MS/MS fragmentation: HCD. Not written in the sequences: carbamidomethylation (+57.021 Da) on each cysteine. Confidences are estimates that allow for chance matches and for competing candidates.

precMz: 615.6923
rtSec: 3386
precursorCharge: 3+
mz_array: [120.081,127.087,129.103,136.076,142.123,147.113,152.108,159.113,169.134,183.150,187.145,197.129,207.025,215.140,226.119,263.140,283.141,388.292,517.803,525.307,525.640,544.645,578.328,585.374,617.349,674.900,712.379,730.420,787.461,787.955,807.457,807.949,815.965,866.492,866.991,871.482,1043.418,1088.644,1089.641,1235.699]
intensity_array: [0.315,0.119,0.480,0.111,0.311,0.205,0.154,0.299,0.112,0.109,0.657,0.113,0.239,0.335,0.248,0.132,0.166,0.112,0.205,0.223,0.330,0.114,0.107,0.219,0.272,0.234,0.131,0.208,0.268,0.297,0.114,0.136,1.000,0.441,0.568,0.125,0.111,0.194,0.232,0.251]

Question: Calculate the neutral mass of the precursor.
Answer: A neutral mass of 1844.055 Da follows from (m/z − 1.00728) × 3.

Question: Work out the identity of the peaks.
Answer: imm F = 120.081, y1-H2O = 129.103, y1 = 147.113, a2 = 187.145, b2-H2O = 197.129, b2 = 215.140, int PQ = 226.119, int GPQ = 283.141, y3 = 388.292, y13^3 = 525.307, y13^3 isotope = 525.640, y11^2 = 674.900, y12-NH3^2 = 730.420, y13^2 = 787.461, y14-NH3^2 = 807.457, y14^2 = 815.965, y15^2 = 866.492, y15^2 isotope = 866.991, y7-NH3 = 871.482, y9 = 1088.644, y9 isotope = 1089.641, y10 = 1235.699

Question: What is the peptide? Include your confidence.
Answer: {"LTGPQLFSLNKEELKK": 0.99}